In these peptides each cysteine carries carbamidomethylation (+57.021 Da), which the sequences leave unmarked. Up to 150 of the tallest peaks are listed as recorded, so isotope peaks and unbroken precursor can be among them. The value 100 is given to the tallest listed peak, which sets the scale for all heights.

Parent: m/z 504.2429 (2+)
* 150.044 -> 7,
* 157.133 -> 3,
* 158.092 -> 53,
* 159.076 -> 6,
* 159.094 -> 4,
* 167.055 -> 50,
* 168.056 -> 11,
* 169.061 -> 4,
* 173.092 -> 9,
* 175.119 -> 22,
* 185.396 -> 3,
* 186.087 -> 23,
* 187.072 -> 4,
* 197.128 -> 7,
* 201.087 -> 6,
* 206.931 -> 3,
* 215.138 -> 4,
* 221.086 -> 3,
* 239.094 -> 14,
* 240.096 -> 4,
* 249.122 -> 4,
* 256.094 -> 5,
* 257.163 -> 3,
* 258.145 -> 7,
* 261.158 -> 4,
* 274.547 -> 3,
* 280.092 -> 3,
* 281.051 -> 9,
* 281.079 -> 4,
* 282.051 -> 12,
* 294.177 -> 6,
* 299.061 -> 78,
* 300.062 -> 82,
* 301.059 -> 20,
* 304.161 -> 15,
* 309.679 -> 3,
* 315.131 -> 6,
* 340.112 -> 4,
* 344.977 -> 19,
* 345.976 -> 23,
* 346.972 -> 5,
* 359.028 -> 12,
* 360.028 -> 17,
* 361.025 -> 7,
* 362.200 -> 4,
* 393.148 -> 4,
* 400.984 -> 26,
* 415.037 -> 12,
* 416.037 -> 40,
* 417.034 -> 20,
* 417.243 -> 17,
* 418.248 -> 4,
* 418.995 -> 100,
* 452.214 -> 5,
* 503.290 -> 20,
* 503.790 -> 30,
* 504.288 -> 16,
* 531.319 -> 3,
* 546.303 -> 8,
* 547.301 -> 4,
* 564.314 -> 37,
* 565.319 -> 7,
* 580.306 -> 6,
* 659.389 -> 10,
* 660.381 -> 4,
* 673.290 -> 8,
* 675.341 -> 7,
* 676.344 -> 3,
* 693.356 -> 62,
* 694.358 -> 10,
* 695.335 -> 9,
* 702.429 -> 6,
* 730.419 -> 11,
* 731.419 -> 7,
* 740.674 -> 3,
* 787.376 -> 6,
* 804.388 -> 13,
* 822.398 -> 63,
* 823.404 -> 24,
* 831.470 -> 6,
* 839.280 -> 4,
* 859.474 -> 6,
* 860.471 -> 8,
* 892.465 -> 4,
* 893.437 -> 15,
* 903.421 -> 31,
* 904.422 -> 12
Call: NAEEFLER
Confidence: secure
Other contenders: none
Modifications: none; Elemental formula: C43H66N12O16; Monoisotopic mass: 1006.4720 Da; Explained intensity: 31%; Cleavages seen: 7 of 7; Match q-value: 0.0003; Source protein: Exopolyphosphatase (ppx, O67040); Organism: Aquifex aeolicus; Measured neutral mass: 1006.471 Da; Stretches of unproven order: none
Explained peaks:
a(2): 158.09
a(2) iso1: 159.09
y(1): 175.12
b(2): 186.09
y(2): 304.16
b(3): 315.13
y(3): 417.24
y(3) iso1: 418.25
y(4)-H2O: 546.30
y(4)-H2O iso1: 547.30
y(4): 564.31
y(4) iso1: 565.32
y(5)-H2O: 675.34
y(5)-H2O iso1: 676.34
y(5): 693.36
y(5) iso1: 694.36
y(6)-H2O: 804.39
y(6): 822.40
y(6) iso1: 823.40
y(7): 893.44

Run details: organism=Aquifex aeolicus. Sample details: strain: VF5; material: cells; medium: SME mineral medium with H2/CO2 and thiosulfate; time: late exponential phase; extract: soluble fraction. Digestion enzyme: trypsin. The spectra come from Q Exactive, and fragmentation was by HCD.